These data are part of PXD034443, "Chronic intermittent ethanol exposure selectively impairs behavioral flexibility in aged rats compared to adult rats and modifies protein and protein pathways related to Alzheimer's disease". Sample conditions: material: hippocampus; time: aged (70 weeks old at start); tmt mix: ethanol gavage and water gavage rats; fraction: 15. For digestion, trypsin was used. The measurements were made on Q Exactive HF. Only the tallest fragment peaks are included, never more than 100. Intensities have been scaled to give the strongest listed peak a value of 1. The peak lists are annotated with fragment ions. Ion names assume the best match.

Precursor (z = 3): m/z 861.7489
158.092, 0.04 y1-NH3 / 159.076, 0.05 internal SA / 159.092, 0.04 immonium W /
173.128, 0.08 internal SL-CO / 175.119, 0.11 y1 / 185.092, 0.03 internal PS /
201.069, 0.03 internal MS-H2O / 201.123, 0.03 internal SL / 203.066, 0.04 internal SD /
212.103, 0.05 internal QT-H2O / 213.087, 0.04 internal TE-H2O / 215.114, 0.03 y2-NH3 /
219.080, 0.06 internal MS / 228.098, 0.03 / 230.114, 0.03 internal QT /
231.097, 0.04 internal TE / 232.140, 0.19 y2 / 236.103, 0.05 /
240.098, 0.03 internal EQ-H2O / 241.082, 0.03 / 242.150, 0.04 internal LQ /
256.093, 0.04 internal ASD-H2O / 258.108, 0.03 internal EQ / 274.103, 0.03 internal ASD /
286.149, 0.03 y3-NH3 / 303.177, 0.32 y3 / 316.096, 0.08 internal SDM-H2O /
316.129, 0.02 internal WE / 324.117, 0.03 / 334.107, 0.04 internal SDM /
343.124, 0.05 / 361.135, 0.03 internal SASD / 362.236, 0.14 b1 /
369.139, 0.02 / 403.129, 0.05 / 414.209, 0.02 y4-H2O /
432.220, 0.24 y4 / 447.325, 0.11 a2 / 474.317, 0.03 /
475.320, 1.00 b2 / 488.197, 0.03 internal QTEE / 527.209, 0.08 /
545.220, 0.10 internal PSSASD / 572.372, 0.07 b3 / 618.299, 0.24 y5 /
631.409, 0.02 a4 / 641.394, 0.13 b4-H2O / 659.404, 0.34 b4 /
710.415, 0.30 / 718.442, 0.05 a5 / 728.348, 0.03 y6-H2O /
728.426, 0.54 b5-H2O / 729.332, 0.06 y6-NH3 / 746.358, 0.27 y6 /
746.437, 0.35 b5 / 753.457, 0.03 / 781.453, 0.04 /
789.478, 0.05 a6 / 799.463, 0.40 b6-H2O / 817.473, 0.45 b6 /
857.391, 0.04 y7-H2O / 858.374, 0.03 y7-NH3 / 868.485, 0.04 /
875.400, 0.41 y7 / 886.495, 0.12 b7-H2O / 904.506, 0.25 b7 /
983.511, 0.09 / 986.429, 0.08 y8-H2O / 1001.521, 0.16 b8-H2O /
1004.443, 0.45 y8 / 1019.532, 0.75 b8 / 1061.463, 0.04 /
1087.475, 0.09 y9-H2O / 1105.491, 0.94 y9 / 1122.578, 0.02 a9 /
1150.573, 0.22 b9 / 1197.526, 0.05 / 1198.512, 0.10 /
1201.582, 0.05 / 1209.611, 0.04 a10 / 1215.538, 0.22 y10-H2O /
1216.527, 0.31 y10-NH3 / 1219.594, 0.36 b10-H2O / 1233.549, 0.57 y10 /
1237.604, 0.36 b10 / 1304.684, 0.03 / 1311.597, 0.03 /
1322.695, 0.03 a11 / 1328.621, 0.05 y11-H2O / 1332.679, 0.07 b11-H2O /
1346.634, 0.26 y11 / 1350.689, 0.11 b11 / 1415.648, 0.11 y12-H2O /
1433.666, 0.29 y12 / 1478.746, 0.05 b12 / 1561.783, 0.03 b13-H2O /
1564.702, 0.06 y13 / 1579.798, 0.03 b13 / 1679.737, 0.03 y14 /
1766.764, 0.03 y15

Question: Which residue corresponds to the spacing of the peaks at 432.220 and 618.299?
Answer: Difference 186.079, in line with tryptophan (W) (residue mass 186.079).

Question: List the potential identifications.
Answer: [+304.2071]-GLPSSASDMSLQTEEQWEAGR (high)